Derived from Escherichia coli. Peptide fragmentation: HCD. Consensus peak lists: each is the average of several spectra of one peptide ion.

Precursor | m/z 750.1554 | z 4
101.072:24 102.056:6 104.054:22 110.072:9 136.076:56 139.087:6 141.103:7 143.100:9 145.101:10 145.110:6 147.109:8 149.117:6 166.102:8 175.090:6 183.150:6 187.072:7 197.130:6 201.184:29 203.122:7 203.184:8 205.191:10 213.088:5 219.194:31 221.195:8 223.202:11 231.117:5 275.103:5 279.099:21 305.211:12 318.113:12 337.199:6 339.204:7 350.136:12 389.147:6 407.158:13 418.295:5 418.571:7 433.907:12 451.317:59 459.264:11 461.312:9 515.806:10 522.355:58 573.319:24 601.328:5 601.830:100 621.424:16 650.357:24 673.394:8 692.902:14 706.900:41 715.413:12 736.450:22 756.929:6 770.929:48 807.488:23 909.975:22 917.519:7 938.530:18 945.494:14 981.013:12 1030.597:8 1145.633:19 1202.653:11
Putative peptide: [+304.2054]-RPDLMIDGPLQYDAAVMADVAK[+304.2054] 99%
Elemental formula: C118[13C]14H217N33[15N]2O39S2
Cleavages seen: 18 of 21
Protein's organism: Escherichia coli
Stretches of unproven order: P2-D3, L4-M5, Y12-D13
Interpreted peaks: {"451.317": "y1", "522.355": "y2", "621.424": "y3", "736.450": "y4", "807.488": "y5", "938.530": "y6", "461.312": "b1", "673.394": "b3", "337.199": "b3 2+", "917.519": "b5", "459.264": "b5 2+", "1030.597": "b6", "515.806": "b6 2+", "1145.633": "b7", "573.319": "b7 2+", "1202.653": "b8", "601.830": "b8 2+", "650.357": "b9 2+", "706.900": "b10 2+", "770.929": "b11 2+", "909.975": "b13 2+", "945.494": "b14 2+", "981.013": "b15 2+", "187.072": "internal DA", "203.122": "internal VM-CO", "213.088": "internal PD", "231.117": "internal VM", "279.099": "internal YD", "318.113": "internal MAD", "339.204": "internal PLQ", "350.136": "internal YDA", "407.158": "internal QYD", "101.072": "imm(Q)", "104.054": "imm(M)", "136.076": "imm(Y)", "305.211": "tag ion"}